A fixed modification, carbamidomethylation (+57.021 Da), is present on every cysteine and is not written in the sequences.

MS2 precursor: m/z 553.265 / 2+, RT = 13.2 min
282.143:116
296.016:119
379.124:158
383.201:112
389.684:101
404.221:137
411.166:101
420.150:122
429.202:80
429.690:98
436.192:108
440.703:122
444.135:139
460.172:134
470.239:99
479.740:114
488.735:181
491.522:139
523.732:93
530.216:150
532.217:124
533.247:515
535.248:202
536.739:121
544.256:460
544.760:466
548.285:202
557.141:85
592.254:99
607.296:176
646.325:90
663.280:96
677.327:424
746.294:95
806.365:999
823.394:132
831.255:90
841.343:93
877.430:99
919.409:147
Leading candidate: EK(ac)EELMER
How sure: low
Not ruled out: (ac)-EKEELMER (very low)
The fragments leave the site open.
Annotated peaks (first sequence): 806.37 y6, 544.76 parent-NH3^2+, 544.26 parent-H2O^2+, 677.33 y5, 548.29 y4, 488.74 y7^2+, 282.14 b2-H2O, 479.74 y7-H2O^2+, 429.20 b3

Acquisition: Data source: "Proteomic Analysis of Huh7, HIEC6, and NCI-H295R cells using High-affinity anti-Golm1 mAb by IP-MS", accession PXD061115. Sample source (organism): Homo sapiens. The sample: strain: HIEC-6; treatment: control IgG pull-down; extract: immunoprecipitation. Digestion enzyme: trypsin. For these measurements the instrument was Bruker Daltonics timsTOF series.